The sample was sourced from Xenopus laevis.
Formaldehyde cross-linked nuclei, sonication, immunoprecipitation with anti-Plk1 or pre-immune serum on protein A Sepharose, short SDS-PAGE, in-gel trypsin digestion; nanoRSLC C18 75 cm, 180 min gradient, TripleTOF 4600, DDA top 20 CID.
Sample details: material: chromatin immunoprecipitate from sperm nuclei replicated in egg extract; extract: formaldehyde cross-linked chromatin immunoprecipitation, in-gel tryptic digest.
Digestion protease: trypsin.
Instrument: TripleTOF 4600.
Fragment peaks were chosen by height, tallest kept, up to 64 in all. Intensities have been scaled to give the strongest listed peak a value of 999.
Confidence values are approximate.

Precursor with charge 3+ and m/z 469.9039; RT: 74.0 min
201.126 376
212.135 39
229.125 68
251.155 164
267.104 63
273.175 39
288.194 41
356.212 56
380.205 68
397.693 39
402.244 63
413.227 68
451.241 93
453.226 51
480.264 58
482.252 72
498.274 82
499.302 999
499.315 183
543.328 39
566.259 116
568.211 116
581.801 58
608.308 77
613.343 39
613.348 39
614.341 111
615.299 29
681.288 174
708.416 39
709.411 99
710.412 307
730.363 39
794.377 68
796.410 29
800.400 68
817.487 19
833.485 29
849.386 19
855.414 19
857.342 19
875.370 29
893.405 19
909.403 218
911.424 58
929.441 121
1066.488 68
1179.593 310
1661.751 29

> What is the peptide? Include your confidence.
DILHEADDPNLR
Conf.: 99%

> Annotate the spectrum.
y4 (499.302), a2 (201.126), y10 (1179.593), b8 (909.403), int(LH) (251.155), y8 (929.441), y5 (614.341), b5 (608.308), b2 (229.125), y9 (1066.488), b7 (794.377), y7 (800.400), y3 (402.244), y8-H2O (911.424), b7^2 (397.693)

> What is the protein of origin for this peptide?
Enoyl-CoA hydratase domain-containing protein 3, mitochondrial (echdc3, A9JS71), residues 74 to 85.

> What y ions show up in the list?
y3, y4, y5, y7, y8, y9 and y10.